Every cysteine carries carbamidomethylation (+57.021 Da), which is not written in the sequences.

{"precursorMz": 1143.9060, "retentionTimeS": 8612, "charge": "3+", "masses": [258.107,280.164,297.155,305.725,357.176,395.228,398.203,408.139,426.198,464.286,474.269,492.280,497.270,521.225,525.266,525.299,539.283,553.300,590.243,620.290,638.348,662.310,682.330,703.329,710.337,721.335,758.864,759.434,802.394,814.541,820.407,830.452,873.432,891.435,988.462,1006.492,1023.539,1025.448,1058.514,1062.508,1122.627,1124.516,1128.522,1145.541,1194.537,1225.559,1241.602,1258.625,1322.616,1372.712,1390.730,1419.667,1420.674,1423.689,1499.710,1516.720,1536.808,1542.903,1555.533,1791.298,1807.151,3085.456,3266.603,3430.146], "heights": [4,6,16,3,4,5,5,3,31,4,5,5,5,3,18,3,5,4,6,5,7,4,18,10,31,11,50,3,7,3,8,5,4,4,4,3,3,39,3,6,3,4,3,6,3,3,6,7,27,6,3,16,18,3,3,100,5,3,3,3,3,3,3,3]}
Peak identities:
internal QE	258.107
internal PAQ	297.155
internal QEV	357.176
internal PPTV	395.228
internal YDE	408.139
internal PAQE	426.198
internal PPPTV	492.280
internal YDEL	521.225
internal PAQEV	525.266
b5-H2O	590.243
y5	682.330
b6-H2O	703.329
y12^2+	710.337
b6	721.335
y13^2+	758.864
b7-H2O	802.394
b7	820.407
b8-H2O	873.432
b8	891.435
b9-NH3	988.462
y8	1025.448
b10	1062.508
y9	1124.516
b11-H2O	1145.541
y10	1225.559
b12-H2O	1258.625
y11	1322.616
y12	1419.667
y12 M+1	1420.674
y13	1516.720
Sequences that fit:
1) TVYDELVANGTIIPAQEVPPPTVPMDYSWAR (0.90)
Theoretical neutral mass: 3428.6962 Da; Mass error: -0.0 ppm; Intensity explained: 78%; Bonds covered: 11 of 30; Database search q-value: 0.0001; From protein: ATP-citrate synthase (ACLY, A0A671Y249); Protein's organism: Sparus aurata; Order not shown by the fragments: T1-L6, N9-G10, T11-V18, P24-D26, Y27-R31

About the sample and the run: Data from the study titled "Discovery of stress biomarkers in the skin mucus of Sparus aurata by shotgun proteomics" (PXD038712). Sample from Sparus aurata. The sample: material: skin mucus; treatment: hypoxia. For digestion, trypsin was used. Measured on Q Exactive.